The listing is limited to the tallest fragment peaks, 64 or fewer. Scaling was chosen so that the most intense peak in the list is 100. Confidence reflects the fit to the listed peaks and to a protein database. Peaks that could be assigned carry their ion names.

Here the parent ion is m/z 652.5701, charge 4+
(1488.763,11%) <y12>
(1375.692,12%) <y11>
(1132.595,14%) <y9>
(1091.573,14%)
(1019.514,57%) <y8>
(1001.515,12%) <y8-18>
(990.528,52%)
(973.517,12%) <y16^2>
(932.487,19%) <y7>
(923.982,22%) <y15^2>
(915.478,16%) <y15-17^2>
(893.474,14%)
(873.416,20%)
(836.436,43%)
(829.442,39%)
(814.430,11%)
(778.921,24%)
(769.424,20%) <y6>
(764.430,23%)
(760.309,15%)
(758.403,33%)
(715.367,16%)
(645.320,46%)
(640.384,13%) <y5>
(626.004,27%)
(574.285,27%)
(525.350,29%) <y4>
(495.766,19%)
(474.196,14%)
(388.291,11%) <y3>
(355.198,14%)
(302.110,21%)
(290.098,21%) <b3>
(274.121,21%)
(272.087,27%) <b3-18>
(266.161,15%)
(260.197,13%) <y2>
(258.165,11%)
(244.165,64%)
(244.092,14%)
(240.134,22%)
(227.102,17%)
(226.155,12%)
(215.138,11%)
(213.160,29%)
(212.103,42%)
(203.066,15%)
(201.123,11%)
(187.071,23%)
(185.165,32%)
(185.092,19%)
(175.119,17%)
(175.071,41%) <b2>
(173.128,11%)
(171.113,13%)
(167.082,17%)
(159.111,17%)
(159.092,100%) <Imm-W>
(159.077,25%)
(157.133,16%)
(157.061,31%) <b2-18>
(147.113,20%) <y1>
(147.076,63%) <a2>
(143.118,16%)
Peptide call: SSDADWVTEKLNEISYEDHKLK
Match confidence: 99%
Competing matches: none in contention
Chemical formula: C114H175N29O41 | Precursor error: +0.5 ppm | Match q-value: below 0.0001 | Species: Equus caballus | Neutral mass: 2606.251 Da | Stretches of unproven order: A4-W6, T8-K10, N12-E13
Further peaks fit a co-eluting peptide: VLTPELYAELR/2 at m/z 652.37, with 175.119 -> y1 | 213.160 -> b2 | 764.430 -> y6 | 893.474 -> y7 | 990.528 -> y8 | 1091.573 -> y9

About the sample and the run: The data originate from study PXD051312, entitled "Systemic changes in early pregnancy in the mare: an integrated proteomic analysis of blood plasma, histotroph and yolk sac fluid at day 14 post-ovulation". Taxonomy: Equus caballus. Plasma lysed in Na2CO3 with inhibitors, sonicated, urea/thiourea denatured, reduced (DTT), alkylated (iodoacetamide), Lys-C/trypsin digested, lipids precipitated with formic acid, desalted; processed in batches of 12; LC-MS/MS on Orbitrap (Exactive Plus / Exploris 480). The digestion used trypsin. Precursor fragmentation: HCD.